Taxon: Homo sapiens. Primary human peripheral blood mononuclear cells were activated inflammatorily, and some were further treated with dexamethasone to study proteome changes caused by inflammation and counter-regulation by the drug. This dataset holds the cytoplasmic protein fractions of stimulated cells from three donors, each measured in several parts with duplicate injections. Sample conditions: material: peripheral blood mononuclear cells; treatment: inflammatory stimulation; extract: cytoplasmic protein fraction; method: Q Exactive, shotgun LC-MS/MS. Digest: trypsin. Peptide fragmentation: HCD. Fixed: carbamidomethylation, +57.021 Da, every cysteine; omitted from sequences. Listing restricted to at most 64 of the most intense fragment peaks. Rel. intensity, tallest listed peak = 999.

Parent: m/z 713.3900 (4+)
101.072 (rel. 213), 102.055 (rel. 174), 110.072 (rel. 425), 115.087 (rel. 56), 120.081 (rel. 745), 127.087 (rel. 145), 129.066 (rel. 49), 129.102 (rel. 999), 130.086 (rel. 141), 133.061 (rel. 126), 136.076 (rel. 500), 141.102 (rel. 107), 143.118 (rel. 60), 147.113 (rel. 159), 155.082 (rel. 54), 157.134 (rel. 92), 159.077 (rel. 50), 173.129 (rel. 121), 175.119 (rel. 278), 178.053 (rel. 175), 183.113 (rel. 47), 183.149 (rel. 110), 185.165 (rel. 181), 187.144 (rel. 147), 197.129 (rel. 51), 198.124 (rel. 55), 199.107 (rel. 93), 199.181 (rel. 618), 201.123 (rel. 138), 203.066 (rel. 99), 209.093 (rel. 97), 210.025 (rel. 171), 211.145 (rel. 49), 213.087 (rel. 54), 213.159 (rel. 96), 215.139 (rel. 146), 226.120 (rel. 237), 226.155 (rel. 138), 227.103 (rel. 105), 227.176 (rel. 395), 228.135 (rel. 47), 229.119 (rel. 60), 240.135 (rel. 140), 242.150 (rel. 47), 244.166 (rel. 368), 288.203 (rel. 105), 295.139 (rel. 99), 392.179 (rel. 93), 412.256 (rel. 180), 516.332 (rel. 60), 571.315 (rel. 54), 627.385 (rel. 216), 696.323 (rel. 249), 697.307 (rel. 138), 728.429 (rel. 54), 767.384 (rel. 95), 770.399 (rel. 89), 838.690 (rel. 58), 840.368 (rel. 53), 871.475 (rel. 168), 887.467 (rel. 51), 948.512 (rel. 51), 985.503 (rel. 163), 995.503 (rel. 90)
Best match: ILVGSLEKN[Deamidated]EFITLAHVNPQSFPAPK, 0.85; or something unlisted, 0.15
Precursor error: -0.6 ppm
Bonds covered: 7 of 25
Stretches of unproven order: V3-N9, E10-V17, P19-F22, P23-A24
Assignments: 147.113 (y1), 244.166 (y2), 412.256 (y4), 871.475 (y8), 985.503 (y9), 948.512 (y17^2), 227.176 (b2), 129.102 (y1-18), 130.086 (y1-17), 226.155 (y2-18), 199.181 (a2), 101.072 (immonium Q), 102.055 (immonium E), 110.072 (immonium H), 120.081 (immonium F)